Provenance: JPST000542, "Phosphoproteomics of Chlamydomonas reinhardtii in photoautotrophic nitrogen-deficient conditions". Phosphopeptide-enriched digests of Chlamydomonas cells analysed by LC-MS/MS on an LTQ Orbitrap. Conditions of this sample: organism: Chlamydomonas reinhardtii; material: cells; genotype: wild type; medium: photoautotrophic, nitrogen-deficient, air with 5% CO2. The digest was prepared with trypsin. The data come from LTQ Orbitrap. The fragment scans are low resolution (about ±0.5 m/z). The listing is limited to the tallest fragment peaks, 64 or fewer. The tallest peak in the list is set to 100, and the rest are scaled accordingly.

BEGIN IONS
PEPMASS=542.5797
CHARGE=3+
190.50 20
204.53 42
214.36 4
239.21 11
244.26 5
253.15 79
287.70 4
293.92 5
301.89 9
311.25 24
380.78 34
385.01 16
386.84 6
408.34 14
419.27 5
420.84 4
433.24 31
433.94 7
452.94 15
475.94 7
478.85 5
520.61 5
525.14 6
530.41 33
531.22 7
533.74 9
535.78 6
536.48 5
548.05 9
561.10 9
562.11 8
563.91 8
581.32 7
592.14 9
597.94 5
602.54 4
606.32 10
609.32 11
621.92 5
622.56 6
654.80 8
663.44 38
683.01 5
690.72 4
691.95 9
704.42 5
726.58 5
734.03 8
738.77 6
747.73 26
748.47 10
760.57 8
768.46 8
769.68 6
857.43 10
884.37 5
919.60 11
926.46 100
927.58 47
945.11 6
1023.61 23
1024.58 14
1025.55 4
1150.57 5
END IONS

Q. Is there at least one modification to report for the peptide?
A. Yes, the following: phosphorylation on S8.

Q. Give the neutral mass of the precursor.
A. 1624.717 Da, i.e. (m/z − 1.00728) × 3.

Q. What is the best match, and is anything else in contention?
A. RGPPPPPS[+79.9663]PGGDMQR (99%)

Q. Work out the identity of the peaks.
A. 606.32 y5 | 663.44 y6 +G | 760.57 y7 +P | 380.78 y7(2+) | 214.36 b2 +RG | 311.25 b3 +P | 408.34 b4 +P | 204.53 b4(2+) | 253.15 b5(2+) +P | 602.54 b6 +P | 301.89 b6(2+) | 1023.61 y10-H3PO4 | 768.46 b8-H3PO4 | 385.01 b8-H3PO4(2+) | 530.41 b11-H2O(2+) | 548.05 b12-H3PO4(2+) | 433.24 b9-H3PO4(2+) or b8(2+) | 561.10 y11-H3PO4(2+) or y10(2+)